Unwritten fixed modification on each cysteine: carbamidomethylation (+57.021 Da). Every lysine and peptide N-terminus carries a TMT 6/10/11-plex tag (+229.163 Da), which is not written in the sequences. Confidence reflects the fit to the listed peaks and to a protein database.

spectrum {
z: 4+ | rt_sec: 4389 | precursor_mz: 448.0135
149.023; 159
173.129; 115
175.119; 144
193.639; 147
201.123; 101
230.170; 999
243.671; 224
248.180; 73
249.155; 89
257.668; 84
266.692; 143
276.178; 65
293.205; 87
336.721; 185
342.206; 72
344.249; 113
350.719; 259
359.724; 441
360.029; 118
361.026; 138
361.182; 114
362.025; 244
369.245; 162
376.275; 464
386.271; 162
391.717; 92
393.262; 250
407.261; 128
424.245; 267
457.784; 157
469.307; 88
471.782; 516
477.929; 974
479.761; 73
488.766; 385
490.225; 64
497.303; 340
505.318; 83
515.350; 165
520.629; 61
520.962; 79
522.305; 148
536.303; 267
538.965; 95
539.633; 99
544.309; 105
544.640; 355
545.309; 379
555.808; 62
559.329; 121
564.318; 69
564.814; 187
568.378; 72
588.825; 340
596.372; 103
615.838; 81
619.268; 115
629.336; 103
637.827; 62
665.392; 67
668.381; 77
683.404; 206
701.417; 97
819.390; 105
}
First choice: RQVSIEEGERK, probability 99%
Precursor error: -0.6 ppm; Matched intensity: 56%; Cleavages seen: 10 of 10
Explained peaks: 173.13 internal-SI-CO; 193.64 b1 2+; 201.12 internal-SI; 230.17 intact tag; 249.16 b2-NH3 2+; 257.67 b2 2+; 266.69 y2 2+; 342.21 b4-NH3 2+; 350.72 b4 2+; 359.72 y4 2+; 376.28 y1; 386.27 b1; 407.26 b5 2+; 424.25 y5 2+; 471.78 b6 2+; 479.76 y6-H2O 2+; 488.77 y6 2+; 497.30 b2-NH3; 515.35 y2-NH3; 536.30 b7 2+; 545.31 y7 2+; 555.81 b8-H2O 2+; 564.81 b8 2+; 588.83 y8 2+; 596.37 b3-NH3; 629.34 b9 2+; 683.40 b4-NH3; 701.42 y4-NH3

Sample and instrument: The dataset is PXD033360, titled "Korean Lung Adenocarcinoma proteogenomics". Species of origin: Homo sapiens. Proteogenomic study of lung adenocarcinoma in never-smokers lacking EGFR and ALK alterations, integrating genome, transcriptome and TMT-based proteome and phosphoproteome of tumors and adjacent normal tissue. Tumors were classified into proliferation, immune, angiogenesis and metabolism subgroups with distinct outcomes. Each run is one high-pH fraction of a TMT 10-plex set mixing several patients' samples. The sample: material: lung tissue; clinical group: never-smoker lung adenocarcinoma without EGFR or ALK alteration; extract: tryptic peptides, high-pH reversed-phase fraction, global proteome; fraction: 5. The protease used was trypsin. The instrument in this experiment was Q Exactive; ions were fragmented by HCD.